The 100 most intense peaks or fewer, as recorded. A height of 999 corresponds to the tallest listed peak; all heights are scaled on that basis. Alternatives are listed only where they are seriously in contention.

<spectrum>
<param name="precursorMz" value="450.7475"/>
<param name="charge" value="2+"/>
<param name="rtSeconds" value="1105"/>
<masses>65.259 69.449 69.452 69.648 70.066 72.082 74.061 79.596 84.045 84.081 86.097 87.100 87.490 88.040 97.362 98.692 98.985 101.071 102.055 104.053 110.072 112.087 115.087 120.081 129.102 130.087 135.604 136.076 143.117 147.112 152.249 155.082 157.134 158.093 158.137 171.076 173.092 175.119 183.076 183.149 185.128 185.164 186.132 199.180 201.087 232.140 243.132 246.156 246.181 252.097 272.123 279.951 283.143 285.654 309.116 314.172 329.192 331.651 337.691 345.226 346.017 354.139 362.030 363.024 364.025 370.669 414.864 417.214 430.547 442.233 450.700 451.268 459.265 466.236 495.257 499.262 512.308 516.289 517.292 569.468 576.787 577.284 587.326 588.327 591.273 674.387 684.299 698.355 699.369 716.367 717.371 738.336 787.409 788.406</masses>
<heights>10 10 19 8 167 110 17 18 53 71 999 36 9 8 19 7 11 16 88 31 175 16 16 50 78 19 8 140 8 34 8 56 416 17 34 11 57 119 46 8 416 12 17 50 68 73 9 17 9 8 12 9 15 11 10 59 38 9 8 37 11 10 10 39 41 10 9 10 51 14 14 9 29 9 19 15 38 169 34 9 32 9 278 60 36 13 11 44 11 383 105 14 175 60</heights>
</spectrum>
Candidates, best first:
  LAEAGNLGR (99%)
Molecular formula: C37H65N13O13
Calculated monoisotopic mass: 899.4825 Da
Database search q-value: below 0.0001
Neutral mass: 899.480 Da
Order not shown by the fragments: none
Assignments:
- immonium E-H2O, 84.045
- immonium L/I, 86.097
- immonium L/I iso1, 87.100
- immonium E, 102.055
- immonium R-NH3, 112.087
- a2+, 157.134
- y1-NH3+, 158.093
- a2+ iso1, 158.137
- int. AE-CO, 173.092
- y1+, 175.119
- int. AE-H2O, 183.076
- b2+, 185.128
- b2+ iso1, 186.132
- int. AE, 201.087
- y2+, 232.140
- int. AEA, 272.123
- y6-NH3++, 285.654
- b3+, 314.172
- y3+, 345.226
- b5+, 442.233
- y4+, 459.265
- y5-NH3+, 499.262
- y5+, 516.289
- y5+ iso1, 517.292
- y6+, 587.326
- y6+ iso1, 588.327
- y7-H2O+, 698.355
- y7+, 716.367
- y7+ iso1, 717.371
- y8+, 787.409
- y8+ iso1, 788.406

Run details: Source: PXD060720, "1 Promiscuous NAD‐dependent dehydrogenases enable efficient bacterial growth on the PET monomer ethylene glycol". Species of origin: Paracoccus denitrificans SD1. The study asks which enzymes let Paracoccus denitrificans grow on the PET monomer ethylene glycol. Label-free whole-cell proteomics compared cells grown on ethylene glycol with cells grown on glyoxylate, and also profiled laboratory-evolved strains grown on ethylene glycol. The sample: material: cells. Peptides were generated by digestion with trypsin. MS instrument: Orbitrap Exploris 480 | fragmentation: HCD.